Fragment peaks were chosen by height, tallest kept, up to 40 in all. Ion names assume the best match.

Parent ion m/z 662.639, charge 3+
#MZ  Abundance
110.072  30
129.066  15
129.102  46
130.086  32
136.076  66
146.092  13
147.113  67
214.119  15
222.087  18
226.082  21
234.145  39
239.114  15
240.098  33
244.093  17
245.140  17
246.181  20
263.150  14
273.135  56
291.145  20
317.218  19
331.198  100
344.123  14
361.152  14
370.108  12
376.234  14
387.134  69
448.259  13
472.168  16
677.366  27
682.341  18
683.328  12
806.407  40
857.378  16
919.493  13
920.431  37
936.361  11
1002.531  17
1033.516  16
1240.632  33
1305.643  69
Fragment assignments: 147.113 = y1, 234.145 = y2, 331.198 = y3, 244.093 = b2, 129.102 = y1-H2O, 130.086 = y1-NH3, 920.431 = y16-NH3²⁺, 226.082 = b2-H2O, 110.072 = Imm-H, 136.076 = Imm-Y
What it could be:
  ENYTLSEEHMANHVPSK [highly likely]
Bond coverage: 4 of 16 | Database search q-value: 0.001 | Observed mass: 1984.895 Da | Order not fixed by the main ion series: E1-N2, Y3-V14

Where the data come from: Species listed for the study: Spodoptera frugiperda and Trichoplusia ni. Experimental condition: strain: Sf21; material: cells; extract: tryptic peptides, high pH reversed-phase prefractionated; method: MaxQuant Andromeda peak list, HCD FTMS. Protein cleavage by trypsin. Multiply charged fragments may be listed at their singly charged m/z, since the data were charge-deconvoluted.